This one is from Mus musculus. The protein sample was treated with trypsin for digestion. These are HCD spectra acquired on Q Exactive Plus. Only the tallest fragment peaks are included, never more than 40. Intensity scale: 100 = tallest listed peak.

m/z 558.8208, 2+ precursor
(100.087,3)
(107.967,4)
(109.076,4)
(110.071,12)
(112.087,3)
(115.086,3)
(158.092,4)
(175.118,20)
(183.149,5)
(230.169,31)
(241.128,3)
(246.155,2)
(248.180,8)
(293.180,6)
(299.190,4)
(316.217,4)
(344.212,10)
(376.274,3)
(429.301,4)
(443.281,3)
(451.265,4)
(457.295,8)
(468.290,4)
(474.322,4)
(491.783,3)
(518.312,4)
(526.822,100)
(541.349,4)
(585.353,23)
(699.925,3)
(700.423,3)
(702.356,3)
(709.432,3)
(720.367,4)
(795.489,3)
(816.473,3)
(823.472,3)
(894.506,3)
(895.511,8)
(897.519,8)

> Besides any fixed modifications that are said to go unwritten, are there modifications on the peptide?
Yes, this peptide carries a TMT 6/10/11-plex tag on the N-terminus and oxidation on M6.

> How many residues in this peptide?
A total of 7 residues.

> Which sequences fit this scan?
(+229.16)-NLQPLM(+15.99)R
Reliability: almost certain

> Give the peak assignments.
526.822 -> parent-CH4SO++, 230.169 -> intact tag, 585.353 -> b3, 175.118 -> y1, 344.212 -> b1, 457.295 -> b2, 468.290 -> y4-CH4SO, 158.092 -> y1-NH3, 316.217 -> a1, 429.301 -> a2, 709.432 -> y6-CH4SO, 112.087 -> imm(R-NH3), 795.489 -> b5